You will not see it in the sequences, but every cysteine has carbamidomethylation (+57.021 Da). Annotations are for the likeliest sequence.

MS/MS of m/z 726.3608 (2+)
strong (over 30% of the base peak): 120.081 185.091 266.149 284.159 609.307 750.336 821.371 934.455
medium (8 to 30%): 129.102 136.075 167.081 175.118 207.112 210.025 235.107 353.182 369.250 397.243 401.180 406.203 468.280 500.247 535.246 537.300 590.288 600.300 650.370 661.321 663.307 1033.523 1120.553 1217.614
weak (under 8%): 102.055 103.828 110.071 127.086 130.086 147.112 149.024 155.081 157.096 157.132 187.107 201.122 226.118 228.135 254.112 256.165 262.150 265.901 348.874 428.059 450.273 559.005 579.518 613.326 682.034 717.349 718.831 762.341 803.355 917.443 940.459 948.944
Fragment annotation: 175.118 is y(1) +R, 262.150 is y(2) +S, 406.203 is y(4) +GS, 535.246 is y(5) +E, 663.307 is y(6) +Q, 750.336 is y(7) +S, 821.371 is y(8) +A, 934.455 is y(9) +L, 1033.523 is y(10) +V, 1120.553 is y(11) +S, 1217.614 is y(12) +P, 609.307 is y(12)++, 235.107 is b(2) +FS, 803.355 is y(8)-H2O, 600.300 is y(12)-H2O++, 401.180 is b(4)-H2O, 500.247 is b(5)-H2O, 613.326 is b(6)-H2O, 207.112 is a(2), 717.349 is prec-H2O++, 157.096 is internal SP-CO, 167.081 is internal SP-H2O, 185.091 is internal SP, 187.107 is internal SV, 266.149 is internal PSV-H2O, 284.159 is internal PSV, 397.243 is internal PSVL, 468.280 is internal PSVLA, 102.055 is Imm-E, 120.081 is Imm-F
Sequence: FSPSVLASQEGSSR, probability 99%
Modified residues: none
Molecular formula: C61H98N18O23
Monoisotopic mass: 1450.7052 Da
Bond coverage: 11 of 13
Source protein: phosphomevalonate kinase (AXG93_2255s1020, A0A176W6W8)
Taxon: Marchantia polymorpha

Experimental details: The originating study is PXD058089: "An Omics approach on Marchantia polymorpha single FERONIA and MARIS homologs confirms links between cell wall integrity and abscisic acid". Taxonomy: Marchantia polymorpha. Sample details: run type: fraction series; material: thallus with rhizoids; pooled conditions: Tak-1, Tak-2, Mpfer-1, Mpmri-1; extract: strong cation exchange fractionation; fraction: SCX fraction 7. The protease used was trypsin. Precursors were fragmented using HCD; instrument: Q Exactive Plus.